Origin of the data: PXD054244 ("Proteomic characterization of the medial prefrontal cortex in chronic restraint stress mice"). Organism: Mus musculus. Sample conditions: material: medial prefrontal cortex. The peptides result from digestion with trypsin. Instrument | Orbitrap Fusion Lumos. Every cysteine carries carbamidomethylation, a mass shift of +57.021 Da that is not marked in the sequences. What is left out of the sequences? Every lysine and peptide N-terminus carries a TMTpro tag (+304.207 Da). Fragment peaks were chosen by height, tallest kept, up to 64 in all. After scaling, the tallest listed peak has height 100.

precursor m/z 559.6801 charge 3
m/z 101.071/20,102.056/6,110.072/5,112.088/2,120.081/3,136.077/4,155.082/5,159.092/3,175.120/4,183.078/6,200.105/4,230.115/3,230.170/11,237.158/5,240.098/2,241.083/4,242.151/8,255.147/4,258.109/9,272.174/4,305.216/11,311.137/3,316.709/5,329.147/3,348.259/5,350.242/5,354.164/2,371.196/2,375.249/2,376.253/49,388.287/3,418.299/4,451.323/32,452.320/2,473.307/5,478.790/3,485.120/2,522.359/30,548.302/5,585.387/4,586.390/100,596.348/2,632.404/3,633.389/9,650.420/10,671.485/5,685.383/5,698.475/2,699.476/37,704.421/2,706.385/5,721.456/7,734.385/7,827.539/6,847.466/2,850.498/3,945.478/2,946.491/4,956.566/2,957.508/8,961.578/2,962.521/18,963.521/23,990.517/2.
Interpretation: APLLQEAQAK
Match probability: 0.99
Elemental formula: C63[13C]14H131N15[15N]4O21
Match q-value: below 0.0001
Organism: Mus musculus
Precursor neutral mass: 1676.018 Da
Stretches of unproven order: none
Matched peaks:
101.071 Q immonium
102.056 E immonium
200.105 internal AQ
230.115 internal QE-CO
240.098 internal QE-H2O
242.151 internal LQ
258.109 internal QE
305.216 tag ion
311.137 internal QEA-H2O
329.147 internal QEA
348.259 a1
371.196 internal LQE
376.253 b1
451.323 y1
473.307 b2
522.359 y2
586.390 b3
632.404 y3-H2O
633.389 y3-NH3
650.420 y3
671.485 a4
699.476 b4
721.456 y4
827.539 b5
850.498 y5